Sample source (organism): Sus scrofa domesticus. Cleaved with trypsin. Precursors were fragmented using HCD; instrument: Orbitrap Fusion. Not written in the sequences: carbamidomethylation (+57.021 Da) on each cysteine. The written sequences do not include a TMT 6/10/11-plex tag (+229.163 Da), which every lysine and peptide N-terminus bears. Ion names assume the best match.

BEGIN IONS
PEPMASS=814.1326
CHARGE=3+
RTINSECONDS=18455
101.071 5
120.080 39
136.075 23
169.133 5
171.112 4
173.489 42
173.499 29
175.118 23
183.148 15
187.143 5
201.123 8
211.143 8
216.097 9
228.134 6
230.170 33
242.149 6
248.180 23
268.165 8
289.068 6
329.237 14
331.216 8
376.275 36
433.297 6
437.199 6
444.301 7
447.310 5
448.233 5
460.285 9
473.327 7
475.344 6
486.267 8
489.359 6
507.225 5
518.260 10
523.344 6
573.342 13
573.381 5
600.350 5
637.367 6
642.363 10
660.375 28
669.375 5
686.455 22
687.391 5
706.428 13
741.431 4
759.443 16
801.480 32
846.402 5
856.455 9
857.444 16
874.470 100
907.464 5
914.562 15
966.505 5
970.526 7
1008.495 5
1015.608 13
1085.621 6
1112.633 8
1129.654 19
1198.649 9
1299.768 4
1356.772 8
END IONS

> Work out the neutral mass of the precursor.
In daltons, 2439.376, from (m/z − 1.00728) × 3.

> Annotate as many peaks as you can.
y1 175.118, y4 460.285, y6 686.455, y7 801.480, y8 914.562, y9 1015.608, y10 1129.654, y12 1299.768, y13 1356.772, b1 331.216, b2 444.301, b3 573.342, b4 660.375, b5 759.443, b6 874.470, b10 1198.649, y10-NH3 1112.633, b4-H2O 642.363, b5-H2O 741.431, b6-H2O 856.455, LG internal 171.112, PL-CO internal 183.148, PL internal 211.143, NT internal 216.097, LN internal 228.134, PLG internal 268.165, cleaved tag 230.170

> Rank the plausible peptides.
TLESVDPLGGLNTIDILTAIR - 99%

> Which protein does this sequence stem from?
Dynamin-1-like protein (DNM1L, A0A8D1R4P0), residues 1071 to 1091; number of other genes with the same peptide: 3.

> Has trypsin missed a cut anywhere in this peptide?
None present.

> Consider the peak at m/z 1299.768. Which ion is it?
mz=1299.768; ion=y12; description=the last 12 residues (GLNTIDILTAIR), charge 1+

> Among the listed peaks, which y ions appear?
y1, y4, y6, y7, y8, y9, y10, y12 and y13.